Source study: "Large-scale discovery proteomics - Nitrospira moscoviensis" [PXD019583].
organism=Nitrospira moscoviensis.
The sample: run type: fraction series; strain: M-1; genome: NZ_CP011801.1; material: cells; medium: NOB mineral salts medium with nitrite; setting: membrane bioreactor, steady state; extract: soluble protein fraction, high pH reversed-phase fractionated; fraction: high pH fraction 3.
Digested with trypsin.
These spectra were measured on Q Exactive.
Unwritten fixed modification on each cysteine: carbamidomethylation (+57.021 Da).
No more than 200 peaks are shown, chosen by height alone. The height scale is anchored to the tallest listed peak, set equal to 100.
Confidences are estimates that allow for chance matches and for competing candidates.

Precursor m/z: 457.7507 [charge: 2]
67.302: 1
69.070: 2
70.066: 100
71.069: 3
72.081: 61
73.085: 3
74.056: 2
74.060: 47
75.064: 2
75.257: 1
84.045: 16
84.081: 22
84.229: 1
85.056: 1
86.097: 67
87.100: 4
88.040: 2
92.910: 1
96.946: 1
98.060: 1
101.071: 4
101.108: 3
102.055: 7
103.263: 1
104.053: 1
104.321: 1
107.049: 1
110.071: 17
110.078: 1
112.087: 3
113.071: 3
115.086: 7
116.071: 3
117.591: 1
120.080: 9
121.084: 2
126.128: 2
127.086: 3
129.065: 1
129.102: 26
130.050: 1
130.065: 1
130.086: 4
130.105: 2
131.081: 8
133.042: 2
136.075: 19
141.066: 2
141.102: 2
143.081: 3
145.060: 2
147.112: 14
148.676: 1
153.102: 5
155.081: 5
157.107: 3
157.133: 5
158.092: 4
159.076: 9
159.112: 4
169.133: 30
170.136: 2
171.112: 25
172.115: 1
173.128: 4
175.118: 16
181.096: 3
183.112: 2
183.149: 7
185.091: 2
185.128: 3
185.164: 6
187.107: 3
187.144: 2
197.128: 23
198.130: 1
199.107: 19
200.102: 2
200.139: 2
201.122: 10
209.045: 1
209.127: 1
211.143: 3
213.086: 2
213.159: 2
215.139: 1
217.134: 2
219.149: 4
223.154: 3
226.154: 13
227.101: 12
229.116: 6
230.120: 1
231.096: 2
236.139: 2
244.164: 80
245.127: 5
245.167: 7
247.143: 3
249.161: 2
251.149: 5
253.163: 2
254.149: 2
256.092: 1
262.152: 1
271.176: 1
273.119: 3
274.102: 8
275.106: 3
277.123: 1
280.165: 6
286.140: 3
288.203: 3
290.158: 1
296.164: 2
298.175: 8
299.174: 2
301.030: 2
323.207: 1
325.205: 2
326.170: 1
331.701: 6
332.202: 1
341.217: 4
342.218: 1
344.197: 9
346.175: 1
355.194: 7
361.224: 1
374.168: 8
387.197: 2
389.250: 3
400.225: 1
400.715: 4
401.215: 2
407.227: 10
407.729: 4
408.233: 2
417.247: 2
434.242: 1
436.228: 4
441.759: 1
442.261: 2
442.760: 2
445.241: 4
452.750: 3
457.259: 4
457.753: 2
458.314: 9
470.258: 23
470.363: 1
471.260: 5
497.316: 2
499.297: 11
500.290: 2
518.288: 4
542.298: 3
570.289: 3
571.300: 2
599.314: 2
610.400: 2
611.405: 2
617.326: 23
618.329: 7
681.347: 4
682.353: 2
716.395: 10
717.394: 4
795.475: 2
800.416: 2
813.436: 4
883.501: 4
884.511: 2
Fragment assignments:
147.112 y1
244.164 y2
470.258 y4
617.326 y5
716.395 y6
407.227 y7(2+)
199.107 b2
298.175 b3
445.241 b4
542.298 b5
129.102 y1-H2O
130.086 y1-NH3
226.154 y2-H2O
355.194 y3-H2O
599.314 y5-H2O
181.096 b2-H2O
280.165 b3-H2O
74.060 a1
171.112 a2
417.247 a4
457.753 prec(2+)
169.133 int. PV-CO
197.128 int. PV
217.134 int. FP-CO
219.149 int. VF-CO
227.101 int. PE
245.127 int. FP
247.143 int. VF
344.197 int. PVF
374.168 int. FPE
570.289 int. PVFPE
70.066 immonium P
72.081 immonium V
84.045 immonium E-H2O
84.081 immonium K-NH3
101.108 immonium K
102.055 immonium E
120.080 immonium F
71.069 immonium P isotope
73.085 immonium V isotope
75.064 a1 isotope
121.084 immonium F isotope
170.136 int. PV-CO isotope
172.115 a2 isotope
198.130 int. PV isotope
245.167 y2 isotope
407.729 y7(2+) isotope
408.233 y7(2+) 2nd isotope
471.260 y4 isotope
618.329 y5 isotope
717.394 y6 isotope
Top hit: TPVFPEPK
Certainty: 99%
PTMs: none
Calculated monoisotopic mass: 913.4909 Da
Precursor error: -4.4 ppm
From protein: Tryptophan--tRNA ligase (trpS, A0A0K2GHJ2)
Organism: Nitrospira moscoviensis
Likely co-fragmented peptide: TGDIVSGQIRPPK, charge 3, m/z 456.59; its peaks: b2 159.076, b3 274.102, y3 341.217, y4 497.316, y5 610.400, y7 795.475